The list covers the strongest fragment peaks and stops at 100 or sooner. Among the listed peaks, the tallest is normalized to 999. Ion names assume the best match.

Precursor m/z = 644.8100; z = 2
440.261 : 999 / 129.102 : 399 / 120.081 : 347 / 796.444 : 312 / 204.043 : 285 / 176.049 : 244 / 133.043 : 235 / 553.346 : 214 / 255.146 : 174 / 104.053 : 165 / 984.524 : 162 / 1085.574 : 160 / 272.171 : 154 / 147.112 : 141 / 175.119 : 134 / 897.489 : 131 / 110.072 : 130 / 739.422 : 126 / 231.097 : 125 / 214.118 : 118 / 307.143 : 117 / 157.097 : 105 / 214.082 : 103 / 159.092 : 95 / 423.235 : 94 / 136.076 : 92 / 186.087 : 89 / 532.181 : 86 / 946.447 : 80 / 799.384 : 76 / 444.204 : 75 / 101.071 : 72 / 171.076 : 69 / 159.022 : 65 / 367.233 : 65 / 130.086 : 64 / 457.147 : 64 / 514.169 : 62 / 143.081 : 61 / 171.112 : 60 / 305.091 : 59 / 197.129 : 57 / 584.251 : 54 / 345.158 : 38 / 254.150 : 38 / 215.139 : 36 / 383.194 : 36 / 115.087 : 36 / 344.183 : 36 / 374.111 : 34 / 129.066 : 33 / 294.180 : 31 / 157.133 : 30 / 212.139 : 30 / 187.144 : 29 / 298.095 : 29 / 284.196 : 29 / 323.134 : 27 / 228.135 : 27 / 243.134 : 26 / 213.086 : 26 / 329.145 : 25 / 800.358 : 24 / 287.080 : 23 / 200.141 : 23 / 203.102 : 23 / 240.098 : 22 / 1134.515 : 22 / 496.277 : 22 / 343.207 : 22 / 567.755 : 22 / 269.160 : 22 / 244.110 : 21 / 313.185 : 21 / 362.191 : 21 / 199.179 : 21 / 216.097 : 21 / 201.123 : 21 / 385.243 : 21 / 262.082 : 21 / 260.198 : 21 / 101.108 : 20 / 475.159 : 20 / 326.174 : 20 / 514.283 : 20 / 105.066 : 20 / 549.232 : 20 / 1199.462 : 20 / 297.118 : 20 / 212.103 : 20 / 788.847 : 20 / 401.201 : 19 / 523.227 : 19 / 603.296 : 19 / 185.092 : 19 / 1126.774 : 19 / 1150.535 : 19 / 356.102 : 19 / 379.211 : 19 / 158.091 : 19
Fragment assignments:
175.119,y(1)
272.171,y(2)
343.207,y(3)
440.261,y(4)
553.346,y(5)
739.422,y(6)
796.444,y(7)
897.489,y(8)
984.524,y(9)
1085.574,y(10)
204.043,b(1)
305.091,b(2)
158.091,y(1)-NH3
255.146,y(2)-NH3
423.235,y(4)-NH3
287.080,b(2)-H2O
374.111,b(3)-H2O
475.159,b(4)-H2O
532.181,b(5)-H2O
176.049,a(1)
244.110,int GW
133.043,immonium C(cam)
159.092,immonium W
Match: (carb)-C(cam)TSTGWIPAPR [high]
PTMs: carbamylation on the N-terminus and carbamidomethylation on C1 | Chemical formula: C55H85N17O17S | Monoisotopic mass: 1287.6030 Da | Precursor mass error: +1.9 ppm | Backbone bonds with an ion: 10 of 10 | Source protein: Complement factor H (CFH, P08603) | Observed mass: 1287.605 Da

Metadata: Sample organism: Homo sapiens. Sample details: material: lung tissue; clinical group: lung squamous cell carcinoma tumor; method: label-free LC-MS/MS, Q Exactive, basic reversed-phase fractionation; fraction: bRPLC fraction 07. Protease used: trypsin. Spectra were acquired by HCD fragmentation.